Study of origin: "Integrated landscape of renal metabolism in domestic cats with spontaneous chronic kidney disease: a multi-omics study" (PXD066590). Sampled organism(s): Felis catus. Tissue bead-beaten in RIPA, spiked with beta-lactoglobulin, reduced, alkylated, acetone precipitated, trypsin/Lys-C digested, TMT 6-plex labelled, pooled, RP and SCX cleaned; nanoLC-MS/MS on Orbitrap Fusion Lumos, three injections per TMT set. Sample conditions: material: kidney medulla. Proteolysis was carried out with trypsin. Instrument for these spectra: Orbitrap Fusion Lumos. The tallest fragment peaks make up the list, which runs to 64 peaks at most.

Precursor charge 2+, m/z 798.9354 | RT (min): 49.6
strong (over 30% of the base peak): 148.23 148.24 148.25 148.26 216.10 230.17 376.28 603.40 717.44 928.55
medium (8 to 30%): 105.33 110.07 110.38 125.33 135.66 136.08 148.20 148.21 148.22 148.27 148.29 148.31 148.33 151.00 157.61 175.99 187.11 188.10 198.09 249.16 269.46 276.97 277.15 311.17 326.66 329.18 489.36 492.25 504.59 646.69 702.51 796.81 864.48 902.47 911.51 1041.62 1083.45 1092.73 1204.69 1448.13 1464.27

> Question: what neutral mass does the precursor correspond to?
That works out to 1595.856 Da: (m/z − 1.00728) × 2.

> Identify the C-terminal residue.
Residue: lysine (K).

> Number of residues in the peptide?
It contains 11 residues.

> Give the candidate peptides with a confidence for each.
{"NTLYLQM[+15.9949]NNLK[+229.1629]": "very high"}

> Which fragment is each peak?
* 376.28 = y(1)+
* 717.44 = y(4)+
* 230.17 = whole tag
* 928.55 = y(6)-CH4SO+
* 603.40 = y(3)+
* 216.10 = b(2)+
* 1041.62 = y(7)-CH4SO+
* 136.08 = immonium Y
* 329.18 = b(3)+
* 864.48 = y(5)+
* 198.09 = b(2)-H2O+
* 489.36 = y(2)+
* 1204.69 = y(8)-CH4SO+
* 492.25 = b(4)+
* 311.17 = b(3)-H2O+
* 188.10 = a(2)+

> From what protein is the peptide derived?
IgH variable region (A0A291NGY5), residues 95 to 105; it is shared, with other genes numbering 2.

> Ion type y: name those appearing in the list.
y1, y2, y3, y4 and y5.

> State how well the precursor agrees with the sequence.
The calculated value is m/z 798.9345, and the resulting error is +1.1 ppm.

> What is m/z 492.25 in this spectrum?
For m/z 492.25, the assignment is b(4)+: the first 4 residues (NTLY), charge 1+.